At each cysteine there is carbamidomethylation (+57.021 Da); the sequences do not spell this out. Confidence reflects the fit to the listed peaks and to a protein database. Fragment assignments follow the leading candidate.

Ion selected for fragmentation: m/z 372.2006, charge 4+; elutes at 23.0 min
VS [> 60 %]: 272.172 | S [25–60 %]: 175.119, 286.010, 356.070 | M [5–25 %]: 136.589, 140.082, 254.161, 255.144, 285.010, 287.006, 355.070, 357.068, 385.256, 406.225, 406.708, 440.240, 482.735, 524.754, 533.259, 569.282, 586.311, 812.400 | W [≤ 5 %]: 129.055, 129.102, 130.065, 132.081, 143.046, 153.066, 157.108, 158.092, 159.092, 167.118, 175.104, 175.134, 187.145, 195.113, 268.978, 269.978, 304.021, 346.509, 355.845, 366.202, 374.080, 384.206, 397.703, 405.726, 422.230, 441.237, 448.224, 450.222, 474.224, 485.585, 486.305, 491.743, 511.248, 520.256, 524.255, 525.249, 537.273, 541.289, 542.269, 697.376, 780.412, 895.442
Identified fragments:
ion	m/z
y2²⁺	136.59
y1-H2O	157.11
y1-NH3	158.09
W immonium	159.09
y1	175.12
b2	254.16
y2-NH3	255.14
y2	272.17
y3	385.26
b6-H2O²⁺	397.70
b6²⁺	406.71
b3-H2O	422.23
b3	440.24
b7²⁺	450.22
y4	486.31
b8-H2O²⁺	491.74
a4	541.29
b9-H2O²⁺	542.27
b4	569.28
b5	697.38
b6	812.40
Putative peptide: RPWEKN(deam)STTLPR
Probability: 0.99
Mods: deamidation on N6 | Elemental formula: C65H104N20O20 | Error: -0.2 ppm | Intensity explained: 51% | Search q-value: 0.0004 | Source protein: Vasodilator-stimulated phosphoprotein (VASP, P50552) | Organism: Homo sapiens

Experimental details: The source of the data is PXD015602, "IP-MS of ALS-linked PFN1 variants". Taxonomy: Homo sapiens. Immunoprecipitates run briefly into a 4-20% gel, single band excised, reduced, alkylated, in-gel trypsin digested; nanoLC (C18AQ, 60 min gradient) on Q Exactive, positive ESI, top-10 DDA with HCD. Peptides were generated by digestion with trypsin. Which instrument and fragmentation? Q Exactive and HCD.